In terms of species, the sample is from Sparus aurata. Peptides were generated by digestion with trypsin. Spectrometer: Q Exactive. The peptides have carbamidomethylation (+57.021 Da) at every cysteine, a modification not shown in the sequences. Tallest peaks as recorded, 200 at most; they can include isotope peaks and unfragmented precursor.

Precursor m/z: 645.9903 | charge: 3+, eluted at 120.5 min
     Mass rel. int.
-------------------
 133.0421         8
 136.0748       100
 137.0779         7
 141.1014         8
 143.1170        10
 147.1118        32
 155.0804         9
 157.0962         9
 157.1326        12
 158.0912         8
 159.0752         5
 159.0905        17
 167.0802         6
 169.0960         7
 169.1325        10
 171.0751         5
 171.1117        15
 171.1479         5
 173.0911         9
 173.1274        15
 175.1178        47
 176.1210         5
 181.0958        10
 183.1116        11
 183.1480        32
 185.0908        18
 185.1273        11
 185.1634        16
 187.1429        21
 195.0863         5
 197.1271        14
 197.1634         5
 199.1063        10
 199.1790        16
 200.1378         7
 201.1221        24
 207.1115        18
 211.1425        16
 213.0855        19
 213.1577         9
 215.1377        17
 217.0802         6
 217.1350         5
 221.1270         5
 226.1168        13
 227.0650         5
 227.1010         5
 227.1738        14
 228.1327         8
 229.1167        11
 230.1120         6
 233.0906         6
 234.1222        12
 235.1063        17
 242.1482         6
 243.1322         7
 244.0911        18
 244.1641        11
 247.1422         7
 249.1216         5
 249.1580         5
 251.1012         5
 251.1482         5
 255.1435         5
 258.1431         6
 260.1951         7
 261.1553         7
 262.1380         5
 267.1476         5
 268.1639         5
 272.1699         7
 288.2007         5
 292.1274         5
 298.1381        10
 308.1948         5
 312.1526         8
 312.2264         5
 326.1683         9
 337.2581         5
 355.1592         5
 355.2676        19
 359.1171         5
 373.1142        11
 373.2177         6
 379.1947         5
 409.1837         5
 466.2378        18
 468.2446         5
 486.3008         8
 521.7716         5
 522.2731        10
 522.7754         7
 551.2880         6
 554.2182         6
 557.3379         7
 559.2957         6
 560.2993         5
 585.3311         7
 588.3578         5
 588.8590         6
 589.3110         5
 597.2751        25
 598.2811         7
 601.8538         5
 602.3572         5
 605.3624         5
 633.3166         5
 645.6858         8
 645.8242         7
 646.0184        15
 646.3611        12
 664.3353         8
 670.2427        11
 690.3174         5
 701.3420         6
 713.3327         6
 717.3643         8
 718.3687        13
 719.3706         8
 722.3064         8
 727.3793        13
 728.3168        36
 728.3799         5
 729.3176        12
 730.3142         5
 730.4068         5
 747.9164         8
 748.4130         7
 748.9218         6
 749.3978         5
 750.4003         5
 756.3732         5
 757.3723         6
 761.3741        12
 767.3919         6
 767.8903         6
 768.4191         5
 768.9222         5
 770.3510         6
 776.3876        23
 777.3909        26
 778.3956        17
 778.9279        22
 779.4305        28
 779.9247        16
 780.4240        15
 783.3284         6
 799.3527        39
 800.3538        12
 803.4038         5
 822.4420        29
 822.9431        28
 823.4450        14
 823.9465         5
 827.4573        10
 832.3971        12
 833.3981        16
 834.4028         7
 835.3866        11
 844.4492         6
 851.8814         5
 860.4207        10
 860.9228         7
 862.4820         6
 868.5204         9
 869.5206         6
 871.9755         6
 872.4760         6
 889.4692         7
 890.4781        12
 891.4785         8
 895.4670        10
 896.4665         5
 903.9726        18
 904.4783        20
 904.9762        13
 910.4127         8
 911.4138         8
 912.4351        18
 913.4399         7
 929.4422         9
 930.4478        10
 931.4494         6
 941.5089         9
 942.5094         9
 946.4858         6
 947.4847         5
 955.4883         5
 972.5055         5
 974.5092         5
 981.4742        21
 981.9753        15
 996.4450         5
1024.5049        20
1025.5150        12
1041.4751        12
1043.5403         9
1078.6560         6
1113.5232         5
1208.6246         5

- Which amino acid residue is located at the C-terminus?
  Arginine, R.

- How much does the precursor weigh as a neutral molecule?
  1934.949 Da, from (m/z − 1.00728) × 3.

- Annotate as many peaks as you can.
  175.1178 [y1]; 466.2378 [y3]; 597.2751 [y4]; 728.3168 [y5]; 799.3527 [y6]; 912.4351 [y7]; 1041.4751 [y8]; 355.2676 [b3]; 727.3793 [b6]; 895.4670 [b8]; 1024.5049 [b9]; 1208.6246 [b11]; 158.0912 [y1-NH3]; 337.2581 [b3-H2O]; 169.1325 [b3-H2O^2]; 298.1381 [internal-PAE]; 326.1683 [internal-IPD]; 373.1142 [internal-PDC]; 670.2427 [internal-PDCPAE]; 133.0421 [imm C(cam)]; 136.0748 [imm Y]; 137.0779 [imm Y isotope]; 176.1210 [y1 isotope]; 598.2811 [y4 isotope]; 728.3799 [b6 isotope]; 729.3176 [y5 isotope]; 730.3142 [y5 2nd isotope]; 800.3538 [y6 isotope]; 896.4665 [b8 isotope]; 913.4399 [y7 isotope]; 1025.5150 [b9 isotope]

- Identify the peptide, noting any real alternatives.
  KLIPDCPAELAMMYQR - secure

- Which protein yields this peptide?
  Glutathione S-transferase (Q6USB8), residues 73 to 88 (not unique: other genes encoding it, 1).